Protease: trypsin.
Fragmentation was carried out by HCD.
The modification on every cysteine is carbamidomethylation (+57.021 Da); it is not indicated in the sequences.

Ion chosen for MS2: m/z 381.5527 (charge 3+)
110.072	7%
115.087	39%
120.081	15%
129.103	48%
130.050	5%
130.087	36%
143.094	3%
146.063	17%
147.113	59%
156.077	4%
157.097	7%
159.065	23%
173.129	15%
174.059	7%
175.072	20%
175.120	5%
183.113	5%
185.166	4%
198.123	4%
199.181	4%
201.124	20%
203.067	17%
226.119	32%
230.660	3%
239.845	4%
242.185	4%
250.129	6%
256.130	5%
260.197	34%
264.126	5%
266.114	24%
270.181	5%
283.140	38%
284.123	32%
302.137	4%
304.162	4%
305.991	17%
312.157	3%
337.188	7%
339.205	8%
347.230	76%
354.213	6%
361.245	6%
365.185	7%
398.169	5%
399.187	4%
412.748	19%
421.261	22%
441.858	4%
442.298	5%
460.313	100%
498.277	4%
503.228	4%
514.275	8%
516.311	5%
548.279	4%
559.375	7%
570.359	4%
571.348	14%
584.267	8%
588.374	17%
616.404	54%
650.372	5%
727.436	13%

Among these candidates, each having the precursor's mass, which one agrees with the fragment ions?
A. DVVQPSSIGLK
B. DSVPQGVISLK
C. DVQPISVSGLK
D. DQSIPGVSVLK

Which one? B, DSVPQGVISLK. The b and y ion matches total 2 for A, 11 for B, 2 for C and 2 for D.

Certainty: 0.99
Annotation: 129.103 y1-H2O+; 130.087 y1-NH3+; 147.113 y1+; 157.097 int GV; 173.129 int IS-CO; 175.072 a2+; 183.113 int IS-H2O; 198.123 int PQ-CO; 201.124 int IS; 203.067 b2+; 226.119 int PQ; 230.660 y4++; 242.185 y2-H2O+; 260.197 y2+; 270.181 int GVI; 283.140 int PQG; 284.123 b3-H2O+; 302.137 b3+; 347.230 y3+; 399.187 b4+; 412.748 y8-NH3++; 421.261 y8++; 460.313 y4+; 584.267 b6+; 616.404 y6+; 727.436 y7-NH3+